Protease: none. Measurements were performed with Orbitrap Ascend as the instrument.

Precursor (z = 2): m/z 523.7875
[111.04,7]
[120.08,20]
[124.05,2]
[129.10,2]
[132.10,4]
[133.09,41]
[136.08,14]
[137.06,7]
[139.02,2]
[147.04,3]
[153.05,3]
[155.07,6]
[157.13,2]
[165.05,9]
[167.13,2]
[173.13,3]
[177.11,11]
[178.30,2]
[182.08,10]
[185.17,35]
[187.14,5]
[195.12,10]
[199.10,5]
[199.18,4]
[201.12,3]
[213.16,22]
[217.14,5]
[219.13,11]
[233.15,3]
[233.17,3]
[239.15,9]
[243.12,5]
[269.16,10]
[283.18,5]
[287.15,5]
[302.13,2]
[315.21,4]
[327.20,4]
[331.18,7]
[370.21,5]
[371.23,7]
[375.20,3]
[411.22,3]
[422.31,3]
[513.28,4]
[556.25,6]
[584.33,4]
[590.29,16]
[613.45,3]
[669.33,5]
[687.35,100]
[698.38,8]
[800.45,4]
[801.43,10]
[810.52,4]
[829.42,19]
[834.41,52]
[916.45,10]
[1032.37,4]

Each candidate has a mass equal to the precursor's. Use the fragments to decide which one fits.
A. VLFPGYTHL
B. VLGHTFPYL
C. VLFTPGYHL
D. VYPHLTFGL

A, VLFPGYTHL. Matched b and y ions per candidate: 7 for A, 3 for B, 5 for C and 1 for D.

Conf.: very strong
Peak identities: immonium F at 120.08 | y1 at 132.10 | immonium Y at 136.08 | a2 at 185.17 | b2 at 213.16 | y2 at 269.16 | y3 at 370.21 | PGYTH internal at 556.25 | y5 at 590.29 | y6-18 at 669.33 | y6 at 687.35 | y7 at 834.41